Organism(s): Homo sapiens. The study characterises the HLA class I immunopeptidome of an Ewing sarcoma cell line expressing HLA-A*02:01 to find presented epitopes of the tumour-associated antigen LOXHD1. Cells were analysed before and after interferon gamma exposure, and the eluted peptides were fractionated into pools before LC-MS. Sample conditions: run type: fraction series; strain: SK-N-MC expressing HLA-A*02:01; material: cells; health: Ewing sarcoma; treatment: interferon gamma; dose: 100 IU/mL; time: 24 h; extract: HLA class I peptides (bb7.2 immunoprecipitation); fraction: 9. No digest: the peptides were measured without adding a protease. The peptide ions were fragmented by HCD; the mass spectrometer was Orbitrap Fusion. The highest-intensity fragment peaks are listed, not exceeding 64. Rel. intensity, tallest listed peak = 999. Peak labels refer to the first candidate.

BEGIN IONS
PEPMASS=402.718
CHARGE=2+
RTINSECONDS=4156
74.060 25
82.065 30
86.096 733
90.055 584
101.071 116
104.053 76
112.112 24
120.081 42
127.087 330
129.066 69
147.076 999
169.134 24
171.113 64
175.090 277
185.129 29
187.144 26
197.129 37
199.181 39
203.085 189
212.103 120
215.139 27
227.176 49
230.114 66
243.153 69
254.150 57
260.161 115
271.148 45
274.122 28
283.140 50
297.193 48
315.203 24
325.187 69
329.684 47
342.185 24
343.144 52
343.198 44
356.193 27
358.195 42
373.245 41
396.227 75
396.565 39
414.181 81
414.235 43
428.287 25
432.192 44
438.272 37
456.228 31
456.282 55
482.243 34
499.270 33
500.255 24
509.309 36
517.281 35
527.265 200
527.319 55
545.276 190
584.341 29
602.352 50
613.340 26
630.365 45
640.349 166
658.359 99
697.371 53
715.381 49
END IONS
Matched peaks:
y2	147.076
imm L/I	86.096
y1	90.055
a2	175.090
b6-H2O	527.265
b6	545.276
b2	203.085
b7-H2O	640.349
internal-AGT-H2O	212.103
y3	260.161
b7	658.359
b5-H2O	414.181
imm M	104.053
y2-H2O	129.066
internal-AGT	230.114
internal-LG	171.113
y5-H2O	456.282
b8-H2O	697.371
y7	602.352
internal-LL	227.176
b8	715.381
a7	630.365
b5	432.192
internal-AGTL	343.198
y4	373.245
internal-LL-CO	199.181
internal-TL-H2O	197.129
a6	517.281
y7-H2O	584.341
b3	274.122
internal-TL	215.139
internal-TL-CO	187.144
imm T	74.060
Hits: {"AMAGTLLGA": "99%"}
Chemical formula: C34H61N9O11S | Share of listed intensity explained: 75% | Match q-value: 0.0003 | Protein: Cysteine--tRNA ligase, cytoplasmic (CARS1, P49589) | Residues: 350-358 | Order not shown by the fragments: A1-M2, G4-T5